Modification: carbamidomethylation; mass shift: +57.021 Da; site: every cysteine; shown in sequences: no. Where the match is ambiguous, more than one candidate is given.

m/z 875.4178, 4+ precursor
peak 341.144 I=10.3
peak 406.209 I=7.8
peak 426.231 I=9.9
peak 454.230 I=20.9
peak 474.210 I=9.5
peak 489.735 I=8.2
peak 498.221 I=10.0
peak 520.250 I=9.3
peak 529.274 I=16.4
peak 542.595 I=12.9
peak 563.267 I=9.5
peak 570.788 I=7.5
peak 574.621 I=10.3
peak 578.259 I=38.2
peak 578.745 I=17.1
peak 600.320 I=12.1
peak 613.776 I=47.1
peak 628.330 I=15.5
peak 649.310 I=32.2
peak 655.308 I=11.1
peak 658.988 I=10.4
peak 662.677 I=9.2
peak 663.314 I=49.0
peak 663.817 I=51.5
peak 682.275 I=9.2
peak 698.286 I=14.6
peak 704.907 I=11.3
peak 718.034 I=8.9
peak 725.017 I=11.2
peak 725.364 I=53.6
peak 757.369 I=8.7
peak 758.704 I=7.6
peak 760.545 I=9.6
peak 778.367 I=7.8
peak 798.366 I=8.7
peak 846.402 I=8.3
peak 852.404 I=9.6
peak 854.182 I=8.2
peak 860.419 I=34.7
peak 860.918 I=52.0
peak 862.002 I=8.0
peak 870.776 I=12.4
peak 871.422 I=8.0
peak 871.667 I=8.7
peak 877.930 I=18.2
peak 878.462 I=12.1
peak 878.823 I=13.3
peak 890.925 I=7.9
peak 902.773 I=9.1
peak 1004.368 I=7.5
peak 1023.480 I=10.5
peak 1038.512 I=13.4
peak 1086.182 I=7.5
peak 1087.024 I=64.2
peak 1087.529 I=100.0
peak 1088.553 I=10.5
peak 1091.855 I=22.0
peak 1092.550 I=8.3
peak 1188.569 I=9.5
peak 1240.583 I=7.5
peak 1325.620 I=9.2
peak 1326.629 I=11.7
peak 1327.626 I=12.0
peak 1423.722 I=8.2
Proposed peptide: SHCIAEVDKDAVPENLPPLTADFAEDKEVCK as its M+1 isotope
Certainty: 50%
Could also be: SHCIAEVDKDAVPEN[+0.9840]LPPLTADFAEDKEVCK - 30%
Peaks accounted for under the best match:
341.144 → internal PEN
406.209 → y3+
454.230 → internal PENL
489.735 → y8++
498.221 → b4+
563.267 → y9++
578.259 → b10++
613.776 → b11++
663.314 → b12++
663.817 → b12++ isotope
698.286 → b6+
725.017 → y19+++
778.367 → y6+
860.419 → y15++
860.918 → y15++ isotope
1038.512 → y18++
1087.024 → y19++
1087.529 → y19++ isotope
1091.855 → y29+++
1325.620 → b12+
1326.629 → b12+ isotope
1327.626 → b12+ 2nd isotope

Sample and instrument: Sampled organism(s): Ovis aries. Digestion was done with trypsin. Recorded on timsTOF Pro.